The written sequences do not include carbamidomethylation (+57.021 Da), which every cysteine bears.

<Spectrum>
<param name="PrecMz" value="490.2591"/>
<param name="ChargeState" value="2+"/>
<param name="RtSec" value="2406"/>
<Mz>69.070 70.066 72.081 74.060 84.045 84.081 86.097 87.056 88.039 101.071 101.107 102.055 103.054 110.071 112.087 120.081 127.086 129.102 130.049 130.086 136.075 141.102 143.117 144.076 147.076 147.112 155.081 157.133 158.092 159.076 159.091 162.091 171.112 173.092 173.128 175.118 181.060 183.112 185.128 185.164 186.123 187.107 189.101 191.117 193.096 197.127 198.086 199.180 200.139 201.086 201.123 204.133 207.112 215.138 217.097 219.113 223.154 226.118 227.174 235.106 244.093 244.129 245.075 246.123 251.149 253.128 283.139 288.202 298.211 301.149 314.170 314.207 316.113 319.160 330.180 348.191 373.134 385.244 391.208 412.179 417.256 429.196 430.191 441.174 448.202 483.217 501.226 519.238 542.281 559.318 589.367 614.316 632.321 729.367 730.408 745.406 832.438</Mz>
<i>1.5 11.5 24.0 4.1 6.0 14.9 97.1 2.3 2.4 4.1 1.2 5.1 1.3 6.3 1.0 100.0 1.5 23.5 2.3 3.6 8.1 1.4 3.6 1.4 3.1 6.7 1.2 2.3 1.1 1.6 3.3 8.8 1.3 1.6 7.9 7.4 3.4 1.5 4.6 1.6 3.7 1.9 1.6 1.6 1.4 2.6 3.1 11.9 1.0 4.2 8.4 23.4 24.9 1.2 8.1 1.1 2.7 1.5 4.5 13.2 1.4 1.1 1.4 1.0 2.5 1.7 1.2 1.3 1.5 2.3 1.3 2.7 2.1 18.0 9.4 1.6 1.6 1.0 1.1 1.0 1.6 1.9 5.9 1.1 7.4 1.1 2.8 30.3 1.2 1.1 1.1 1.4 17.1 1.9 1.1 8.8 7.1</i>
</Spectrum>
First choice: FSLIAEDGK, probability 99%
PTMs: none
Bond coverage: 8 of 8
Protein: Redoxin domain-containing protein (PTTT1_LOCUS50200, A0A8J9TMU1)
Residues: 42-50
Protein's organism: Phaeodactylum tricornutum
Order not fixed by the main ion series: none
Fragment matches:
84.045  immonium E-H2O
84.081  immonium K-NH3
86.097  immonium L/I
88.039  immonium D
101.107  immonium K
102.055  immonium E
120.081  immonium F
129.102  y1-H2O
130.086  y1-NH3
147.112  y1
157.133  internal-IA-CO
173.092  internal-AE-CO
173.128  internal-SL-CO
183.112  internal-SL-H2O
185.128  internal-IA
186.123  y2-H2O
187.107  y2-NH3
199.180  internal-LI-CO
201.086  internal-AE
201.123  internal-SL
204.133  y2
207.112  a2
217.097  b2-H2O
227.174  internal-LI
235.106  b2
245.075  internal-ED
298.211  internal-LIA
301.149  y3-H2O
314.170  internal-IAE
314.207  internal-SLI
316.113  internal-AED
319.160  y3
330.180  b3-H2O
348.191  b3
373.134  internal-AEDG
385.244  internal-SLIA
429.196  internal-IAED
430.191  y4-H2O
448.202  y4
501.226  y5-H2O
519.238  y5
614.316  y6-H2O
632.321  y6
745.406  y7
832.438  y8

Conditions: The sample was sourced from Phaeodactylum tricornutum. Experimental condition: material: cells. Protein digestion was performed with trypsin. The peptides were measured on Q Exactive Plus.